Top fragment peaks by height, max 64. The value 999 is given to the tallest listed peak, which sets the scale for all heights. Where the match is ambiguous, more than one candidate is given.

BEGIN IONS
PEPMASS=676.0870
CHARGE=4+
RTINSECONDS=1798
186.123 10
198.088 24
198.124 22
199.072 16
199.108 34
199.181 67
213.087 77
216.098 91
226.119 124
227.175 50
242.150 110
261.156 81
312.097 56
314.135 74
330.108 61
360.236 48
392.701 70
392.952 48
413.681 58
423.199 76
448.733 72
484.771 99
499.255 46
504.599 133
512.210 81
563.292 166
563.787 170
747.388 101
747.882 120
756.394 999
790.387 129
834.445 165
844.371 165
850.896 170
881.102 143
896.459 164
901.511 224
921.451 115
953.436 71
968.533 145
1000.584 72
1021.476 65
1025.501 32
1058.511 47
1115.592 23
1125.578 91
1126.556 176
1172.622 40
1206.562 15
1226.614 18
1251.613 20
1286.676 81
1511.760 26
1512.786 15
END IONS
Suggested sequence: LQETSDTSLSQPQNGDVPKETGKGGK
Posterior probability: 0.90
Mods: none
Explained intensity: 47%
From protein: ATP-dependent RNA helicase DDX18 (Ddx18, Q8K363)
Position in protein: 27-52
Observed mass: 2700.319 Da
Residues whose order the peaks leave open: L1-Q2, E3-Q11, P12-Q13, P18-K23, G24-K26
Peaks accounted for: 261.156 -> y3 +GGK, 901.511 -> y9, 1000.584 -> y10 +V, 1115.592 -> y11 +D, 1172.622 -> y12 +G, 1286.676 -> y13 +N, 1511.760 -> y15 +PQ, 756.394 -> y15(2+), 504.599 -> y15(3+), 242.150 -> b2 +LQ, 186.123 -> y2-H2O, 747.388 -> y15-H2O(2+), 747.882 -> y15-NH3(2+), 844.371 -> b8-H2O, 198.088 -> internal-SQ-H2O, 198.124 -> internal-QP-CO, 216.098 -> internal-SQ, 226.119 -> internal-QP, 512.210 -> internal-PQNGD

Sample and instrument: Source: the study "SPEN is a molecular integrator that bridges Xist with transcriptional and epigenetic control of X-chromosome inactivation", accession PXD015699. Source organism: Mus musculus. Sample conditions: material: nuclear extract; extract: GFP-trap immunoprecipitate. Enzyme: trypsin. Spectra from Q Exactive HF-X, fragmentation method HCD.